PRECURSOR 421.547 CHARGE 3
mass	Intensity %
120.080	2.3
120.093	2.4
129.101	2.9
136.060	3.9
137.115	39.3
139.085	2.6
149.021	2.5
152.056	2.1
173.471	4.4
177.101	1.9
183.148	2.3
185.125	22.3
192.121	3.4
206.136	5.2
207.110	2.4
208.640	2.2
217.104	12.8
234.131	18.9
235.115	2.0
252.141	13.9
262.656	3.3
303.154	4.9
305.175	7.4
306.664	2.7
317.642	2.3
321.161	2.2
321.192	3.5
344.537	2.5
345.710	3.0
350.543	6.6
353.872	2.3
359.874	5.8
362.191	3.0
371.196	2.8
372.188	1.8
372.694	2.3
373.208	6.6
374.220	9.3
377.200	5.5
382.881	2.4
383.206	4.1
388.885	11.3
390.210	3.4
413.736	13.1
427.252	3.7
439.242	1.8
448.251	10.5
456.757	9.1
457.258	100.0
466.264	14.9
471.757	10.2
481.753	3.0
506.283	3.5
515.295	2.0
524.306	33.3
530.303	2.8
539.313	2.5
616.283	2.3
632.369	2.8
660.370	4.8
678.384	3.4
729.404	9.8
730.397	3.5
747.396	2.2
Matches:
  DK(+8)S(ph)PGR(+10)PLER(+10) (0.99)
PTMs: a heavy SILAC label on K2, phosphorylation on S3, a heavy SILAC label on R6 and a heavy SILAC label on R10
Matched intensity: 48%
Protein match: Citron Rho-interacting kinase (CIT, O14578)
Taxon: Homo sapiens
Precursor neutral mass: 1261.619 Da
Marked peaks:
y8-H3PO4 2+	457.258
y4	524.306
y1	185.125
b2-H2O	234.131
b2	252.141
p-H3PO4 3+	388.885
y6 2+	374.220
internal PGR(+10)PLE	660.370
y9 3+	383.206
y3	427.252
internal PGR(+10)	321.192
y4 2+	262.656
y5 2+	345.710
b3-H3PO4	321.161
b2-NH3	235.115

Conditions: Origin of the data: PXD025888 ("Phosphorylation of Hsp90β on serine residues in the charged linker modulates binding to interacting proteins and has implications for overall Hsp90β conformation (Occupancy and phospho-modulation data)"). The material is from Homo sapiens. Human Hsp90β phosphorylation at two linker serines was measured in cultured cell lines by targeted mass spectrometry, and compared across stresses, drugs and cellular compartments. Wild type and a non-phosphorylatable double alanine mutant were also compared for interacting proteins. Measured on Orbitrap Fusion.